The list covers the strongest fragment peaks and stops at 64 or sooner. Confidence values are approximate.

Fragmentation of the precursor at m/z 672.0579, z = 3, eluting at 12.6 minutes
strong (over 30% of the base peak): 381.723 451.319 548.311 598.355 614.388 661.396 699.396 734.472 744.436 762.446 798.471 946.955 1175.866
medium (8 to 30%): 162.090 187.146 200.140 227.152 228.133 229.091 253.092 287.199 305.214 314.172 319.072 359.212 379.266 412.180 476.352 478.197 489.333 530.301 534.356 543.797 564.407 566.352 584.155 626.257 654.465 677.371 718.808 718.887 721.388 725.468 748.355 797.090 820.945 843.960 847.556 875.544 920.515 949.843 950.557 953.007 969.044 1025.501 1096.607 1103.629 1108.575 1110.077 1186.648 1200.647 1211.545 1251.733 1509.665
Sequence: [+304.2071]-GWLTINNISLM[+15.9949]K[+304.2071], confident, 99%
Mods: a TMTpro tag on the N-terminus, oxidation on M11 and a TMTpro tag on K12 | Chemical formula: C79[13C]14H154N18[15N]4O24S | Monoisotopic mass: 2013.1578 Da | Precursor mass error: -2.9 ppm | Bonds covered: 8 of 11 | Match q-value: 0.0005 | Taxon: Homo sapiens | Stretches of unproven order: G1-W2, S9-L10
Marked peaks: {"whole tag": 305.214, "y1": 451.319, "b2-H2O": 530.301, "y2-CH4SO": 534.356, "b2": 548.311, "y2": 598.355, "b3": 661.396, "y4-CH4SO": 734.472, "b4-H2O": 744.436, "b4": 762.446, "y4": 798.471, "y5-CH4SO": 847.556, "b5": 875.544, "b7": 1103.629}

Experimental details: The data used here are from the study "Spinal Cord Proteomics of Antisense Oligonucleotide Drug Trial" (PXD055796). Organism: Homo sapiens. Experimental condition: run type: fraction series; material: spinal cord tissue; extract: high-pH reversed-phase peptide fraction; fraction: 49. Peptides were generated by digestion with trypsin. Fragmentation was carried out by HCD, with Orbitrap Astral as the instrument.